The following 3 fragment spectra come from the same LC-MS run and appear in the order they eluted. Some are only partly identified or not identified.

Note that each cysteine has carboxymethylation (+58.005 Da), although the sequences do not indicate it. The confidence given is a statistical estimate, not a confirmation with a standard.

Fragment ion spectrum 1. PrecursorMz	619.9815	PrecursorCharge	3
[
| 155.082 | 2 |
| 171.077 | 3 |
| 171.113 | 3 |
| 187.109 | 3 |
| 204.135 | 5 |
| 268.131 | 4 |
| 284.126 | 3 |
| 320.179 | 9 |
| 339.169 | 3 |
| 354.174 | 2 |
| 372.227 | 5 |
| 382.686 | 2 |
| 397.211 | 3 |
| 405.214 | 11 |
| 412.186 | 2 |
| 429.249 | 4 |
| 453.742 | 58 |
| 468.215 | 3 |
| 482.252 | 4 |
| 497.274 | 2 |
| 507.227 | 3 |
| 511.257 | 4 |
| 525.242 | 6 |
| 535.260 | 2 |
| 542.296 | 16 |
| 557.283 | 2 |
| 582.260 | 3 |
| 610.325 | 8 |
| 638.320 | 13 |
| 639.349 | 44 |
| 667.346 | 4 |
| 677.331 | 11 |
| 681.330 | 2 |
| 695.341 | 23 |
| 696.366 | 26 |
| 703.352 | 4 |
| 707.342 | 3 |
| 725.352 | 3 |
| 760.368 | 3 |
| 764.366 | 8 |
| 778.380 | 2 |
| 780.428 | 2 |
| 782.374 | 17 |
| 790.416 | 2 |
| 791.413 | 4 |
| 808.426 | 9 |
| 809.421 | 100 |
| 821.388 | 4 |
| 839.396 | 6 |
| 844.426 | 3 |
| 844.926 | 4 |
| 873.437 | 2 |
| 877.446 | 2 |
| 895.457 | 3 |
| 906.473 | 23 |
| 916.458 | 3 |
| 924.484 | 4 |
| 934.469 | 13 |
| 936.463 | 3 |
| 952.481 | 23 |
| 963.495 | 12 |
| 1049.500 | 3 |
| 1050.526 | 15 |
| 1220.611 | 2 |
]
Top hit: no reliable match

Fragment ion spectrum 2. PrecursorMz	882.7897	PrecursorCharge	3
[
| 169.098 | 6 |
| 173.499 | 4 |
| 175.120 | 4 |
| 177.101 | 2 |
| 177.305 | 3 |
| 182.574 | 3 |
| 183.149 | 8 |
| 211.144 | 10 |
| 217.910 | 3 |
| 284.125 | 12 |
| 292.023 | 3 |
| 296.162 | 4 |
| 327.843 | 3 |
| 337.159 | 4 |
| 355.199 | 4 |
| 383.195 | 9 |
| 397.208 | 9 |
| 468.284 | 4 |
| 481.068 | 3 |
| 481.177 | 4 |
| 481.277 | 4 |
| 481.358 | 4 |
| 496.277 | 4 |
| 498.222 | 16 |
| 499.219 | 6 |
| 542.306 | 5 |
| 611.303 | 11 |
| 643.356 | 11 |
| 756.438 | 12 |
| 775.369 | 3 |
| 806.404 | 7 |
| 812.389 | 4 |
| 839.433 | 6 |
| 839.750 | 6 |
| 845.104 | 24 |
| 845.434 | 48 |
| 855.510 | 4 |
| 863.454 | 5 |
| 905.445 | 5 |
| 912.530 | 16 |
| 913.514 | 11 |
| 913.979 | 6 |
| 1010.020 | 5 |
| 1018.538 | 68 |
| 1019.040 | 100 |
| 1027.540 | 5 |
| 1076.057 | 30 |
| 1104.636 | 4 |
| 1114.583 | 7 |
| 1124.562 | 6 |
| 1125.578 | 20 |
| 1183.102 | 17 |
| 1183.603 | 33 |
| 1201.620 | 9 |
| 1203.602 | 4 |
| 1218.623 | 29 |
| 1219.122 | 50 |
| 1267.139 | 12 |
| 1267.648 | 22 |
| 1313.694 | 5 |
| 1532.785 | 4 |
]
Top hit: unidentified

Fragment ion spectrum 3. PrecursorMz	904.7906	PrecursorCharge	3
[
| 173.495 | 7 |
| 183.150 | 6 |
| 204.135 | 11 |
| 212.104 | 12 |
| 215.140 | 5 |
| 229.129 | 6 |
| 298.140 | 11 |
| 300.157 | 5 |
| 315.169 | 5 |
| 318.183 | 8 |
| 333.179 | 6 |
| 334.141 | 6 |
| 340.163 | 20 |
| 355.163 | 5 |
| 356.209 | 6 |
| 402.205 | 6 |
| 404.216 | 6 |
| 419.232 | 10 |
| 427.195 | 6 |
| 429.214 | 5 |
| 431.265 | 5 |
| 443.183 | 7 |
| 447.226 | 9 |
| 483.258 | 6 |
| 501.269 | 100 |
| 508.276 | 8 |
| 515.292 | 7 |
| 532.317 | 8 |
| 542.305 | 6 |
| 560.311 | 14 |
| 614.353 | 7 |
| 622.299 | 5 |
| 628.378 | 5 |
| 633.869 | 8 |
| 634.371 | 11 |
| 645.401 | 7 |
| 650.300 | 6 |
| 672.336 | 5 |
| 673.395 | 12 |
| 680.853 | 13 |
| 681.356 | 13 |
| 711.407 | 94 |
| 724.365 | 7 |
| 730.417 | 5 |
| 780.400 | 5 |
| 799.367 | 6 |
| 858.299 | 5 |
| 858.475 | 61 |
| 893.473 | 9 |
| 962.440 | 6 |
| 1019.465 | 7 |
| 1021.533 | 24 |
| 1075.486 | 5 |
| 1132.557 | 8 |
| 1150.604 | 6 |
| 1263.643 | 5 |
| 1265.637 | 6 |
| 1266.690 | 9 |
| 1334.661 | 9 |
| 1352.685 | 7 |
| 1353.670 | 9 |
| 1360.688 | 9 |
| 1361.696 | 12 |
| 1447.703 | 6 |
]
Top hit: unassigned

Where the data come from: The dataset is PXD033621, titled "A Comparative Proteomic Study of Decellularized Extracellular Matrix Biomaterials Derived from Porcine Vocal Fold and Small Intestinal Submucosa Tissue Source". Species: Sus scrofa. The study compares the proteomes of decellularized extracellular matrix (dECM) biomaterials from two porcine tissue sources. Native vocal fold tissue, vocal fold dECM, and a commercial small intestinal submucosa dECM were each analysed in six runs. Sample details: material: vocal fold; treatment: decellularized. Protein cleavage by trypsin. Run on Orbitrap Fusion.